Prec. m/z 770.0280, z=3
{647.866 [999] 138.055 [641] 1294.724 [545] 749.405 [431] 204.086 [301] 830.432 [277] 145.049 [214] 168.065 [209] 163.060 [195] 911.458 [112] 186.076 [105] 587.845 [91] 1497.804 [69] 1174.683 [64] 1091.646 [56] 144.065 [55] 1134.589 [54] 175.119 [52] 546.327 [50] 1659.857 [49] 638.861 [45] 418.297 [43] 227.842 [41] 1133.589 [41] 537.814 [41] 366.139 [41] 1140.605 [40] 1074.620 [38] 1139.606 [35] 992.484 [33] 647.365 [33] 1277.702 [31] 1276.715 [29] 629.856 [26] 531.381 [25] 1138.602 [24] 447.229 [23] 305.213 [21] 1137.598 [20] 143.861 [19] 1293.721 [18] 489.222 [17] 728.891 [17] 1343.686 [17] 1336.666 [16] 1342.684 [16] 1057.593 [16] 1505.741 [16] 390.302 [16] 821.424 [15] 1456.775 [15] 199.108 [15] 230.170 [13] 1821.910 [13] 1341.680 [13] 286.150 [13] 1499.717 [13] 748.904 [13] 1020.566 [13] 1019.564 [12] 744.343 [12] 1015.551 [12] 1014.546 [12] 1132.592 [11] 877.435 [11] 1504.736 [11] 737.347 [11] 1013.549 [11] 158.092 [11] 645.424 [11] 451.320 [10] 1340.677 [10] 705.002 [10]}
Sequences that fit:
1. [TMTpro]-LLN[Glycan:HexNAc2Hex5]GSQR, probability 90%
Chemical formula: C86[13C]7H159N15[15N]2O49 | Calculated monoisotopic mass: 2307.0648 Da | Error: -1.1 ppm | Matched intensity: 74% | Bond coverage: 4 of 6 | Residues whose order the peaks leave open: G4-Q6
Fragment ions: 138.055 [HexNAc fragment oxonium]; 144.065 [HexNAc fragment oxonium]; 158.092 [y1-NH3]; 168.065 [HexNAc-2H2O oxonium]; 175.119 [y1]; 186.076 [HexNAc-H2O oxonium]; 204.086 [HexNAc oxonium]; 286.150 [y2-NH3]; 305.213 [tag ion]; 366.139 [HexHexNAc oxonium]; 390.302 [a1]; 418.297 [b1]; 447.229 [y4]; 531.381 [b2]; 546.327 [Y0++]; 645.424 [b3]; 647.866 [Y1++]; 749.405 [Y2++]; 830.432 [Y3++]; 911.458 [Y4++]; 992.484 [Y5++]; 1091.646 [Y0]; 1294.724 [Y1]; 1497.804 [Y2]; 1659.857 [Y3]; 1821.910 [Y4]

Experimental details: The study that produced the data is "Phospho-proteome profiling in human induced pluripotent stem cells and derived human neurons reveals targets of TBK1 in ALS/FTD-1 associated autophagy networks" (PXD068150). Organism: Homo sapiens. Conditions of this sample: method: TMTpro 18-plex, Orbitrap HCD MS2. The digestion used trypsin. Ion dissociation was performed by HCD.